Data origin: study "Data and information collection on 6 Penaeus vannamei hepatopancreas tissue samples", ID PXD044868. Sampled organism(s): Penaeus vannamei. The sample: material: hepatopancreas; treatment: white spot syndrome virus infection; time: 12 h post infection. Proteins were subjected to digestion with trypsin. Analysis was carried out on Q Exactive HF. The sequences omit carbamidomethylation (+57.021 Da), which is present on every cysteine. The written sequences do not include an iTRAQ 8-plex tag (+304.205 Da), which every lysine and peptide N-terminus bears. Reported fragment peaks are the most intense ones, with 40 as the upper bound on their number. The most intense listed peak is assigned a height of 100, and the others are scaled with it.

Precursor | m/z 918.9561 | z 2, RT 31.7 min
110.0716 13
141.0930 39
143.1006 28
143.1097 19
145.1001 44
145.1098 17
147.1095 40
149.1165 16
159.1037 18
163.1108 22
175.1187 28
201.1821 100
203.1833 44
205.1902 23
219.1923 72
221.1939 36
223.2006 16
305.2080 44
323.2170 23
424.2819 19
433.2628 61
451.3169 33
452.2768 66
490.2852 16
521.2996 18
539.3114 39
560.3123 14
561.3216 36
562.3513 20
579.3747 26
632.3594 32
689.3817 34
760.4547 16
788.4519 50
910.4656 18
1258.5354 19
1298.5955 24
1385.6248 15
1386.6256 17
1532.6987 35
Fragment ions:
| m/z | ion |
|---|---|
| 451.3169 | y1 +K |
| 579.3747 | y2 +Q |
| 910.4656 | y5 +SED |
| 1298.5955 | y8 +PMC |
| 1385.6248 | y9 +S |
| 452.2768 | b1 +F |
| 539.3114 | b2 +S |
| 1258.5354 | b8 |
| 562.3513 | y2-NH3 |
| 521.2996 | b2-H2O |
| 424.2819 | a1 |
| 1386.6256 | y9 13C |
Matches: {"FSPMCSEDQK": 0.99}
Modifications: only the fixed ones | Explained intensity: 25% | Cleavages seen: 5 of 9 | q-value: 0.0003 | Observed mass: 1835.898 Da | Order taken from the database: P3-C5, S6-D8